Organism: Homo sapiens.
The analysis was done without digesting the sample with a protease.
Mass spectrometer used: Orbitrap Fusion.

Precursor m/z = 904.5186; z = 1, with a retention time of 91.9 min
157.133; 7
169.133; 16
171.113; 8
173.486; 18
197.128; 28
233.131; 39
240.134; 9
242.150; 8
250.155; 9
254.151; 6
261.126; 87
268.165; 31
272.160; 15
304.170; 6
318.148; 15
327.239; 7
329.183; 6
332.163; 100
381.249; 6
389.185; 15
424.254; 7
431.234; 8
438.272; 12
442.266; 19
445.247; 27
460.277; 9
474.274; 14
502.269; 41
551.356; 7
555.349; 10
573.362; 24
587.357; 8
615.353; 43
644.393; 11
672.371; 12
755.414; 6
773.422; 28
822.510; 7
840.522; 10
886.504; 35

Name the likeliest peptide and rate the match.
* M(ox)LAIGIGTL - very strong, 99%

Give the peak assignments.
171.113 (int. IG), 197.128 (b2-64), 233.131 (a2), 242.150 (int. AIG), 261.126 (b2), 268.165 (b3-64), 272.160 (y3-18), 304.170 (a3), 329.183 (int. GIGT), 332.163 (b3), 381.249 (b4-64), 438.272 (b5-64), 442.266 (y5-18), 445.247 (b4), 460.277 (y5), 474.274 (a5), 502.269 (b5), 551.356 (b6-64), 555.349 (y6-18), 573.362 (y6), 587.357 (a6), 615.353 (b6), 644.393 (y7), 672.371 (b7), 755.414 (b8-18), 773.422 (b8), 840.522 (precursor-64), 886.504 (precursor-18)

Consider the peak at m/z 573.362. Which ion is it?
The ion at m/z 573.362 is y6, corresponding to the last 6 residues (IGIGTL), charge 1+.

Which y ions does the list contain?
y5, y6 and y7.

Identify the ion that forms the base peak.
m/z 332.163, ion b3, the first 3 residues (MLA), charge 1+.

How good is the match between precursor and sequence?
Taking 904.5172 as the calculated m/z, the error equals +1.5 ppm.